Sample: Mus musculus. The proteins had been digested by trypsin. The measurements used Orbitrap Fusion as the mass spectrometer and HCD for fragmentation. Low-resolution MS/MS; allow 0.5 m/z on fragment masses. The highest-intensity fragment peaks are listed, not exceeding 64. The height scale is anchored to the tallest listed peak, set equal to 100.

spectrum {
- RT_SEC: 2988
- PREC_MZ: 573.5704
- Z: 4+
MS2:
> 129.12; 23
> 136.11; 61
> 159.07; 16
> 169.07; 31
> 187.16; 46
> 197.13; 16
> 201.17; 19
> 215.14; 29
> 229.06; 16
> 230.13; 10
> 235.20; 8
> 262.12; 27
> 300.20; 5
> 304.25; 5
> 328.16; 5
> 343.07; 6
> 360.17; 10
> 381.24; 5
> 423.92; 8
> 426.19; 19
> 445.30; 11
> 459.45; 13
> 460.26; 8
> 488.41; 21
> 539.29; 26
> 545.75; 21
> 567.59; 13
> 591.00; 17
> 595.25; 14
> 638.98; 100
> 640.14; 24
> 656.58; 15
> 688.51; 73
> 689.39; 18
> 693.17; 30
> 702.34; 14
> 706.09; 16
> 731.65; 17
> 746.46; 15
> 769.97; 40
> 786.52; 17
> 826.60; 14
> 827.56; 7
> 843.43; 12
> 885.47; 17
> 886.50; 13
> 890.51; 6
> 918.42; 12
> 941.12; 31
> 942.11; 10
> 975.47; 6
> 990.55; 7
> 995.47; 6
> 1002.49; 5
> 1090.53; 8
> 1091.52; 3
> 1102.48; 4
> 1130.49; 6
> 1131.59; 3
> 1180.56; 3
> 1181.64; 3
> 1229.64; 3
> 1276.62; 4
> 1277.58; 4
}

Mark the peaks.
- y4, 445.30
- y9, 975.47
- y9^2, 488.41
- y10 +D, 1090.53
- y10^2, 545.75
- y11^2 +V, 595.25
- y12 +S, 1276.62
- y12^2, 638.98
- y13^2 +V, 688.51
- y13^3, 459.45
- y14^2 +Y, 769.97
- y15^2 +L, 826.60
- y16^2 +Q, 890.51
- y17^2 +T, 941.12
- y18^2 +V, 990.55
- y19^3 +P, 693.17
- b2 +LT, 215.14
- b10, 1102.48
- y1-H2O, 129.12
- b2-H2O, 197.13
- a2, 187.16
- Imm-Y, 136.11
- y10+i, 1091.52

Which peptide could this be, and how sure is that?
LTPVTQLYVSVDASTRDGLKK
Chance of being right: 99%

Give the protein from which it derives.
S-adenosyl-L-methionine-dependent tRNA 4-demethylwyosine synthase TYW1 (Tyw1, Q8BJM7), residues 512 to 532.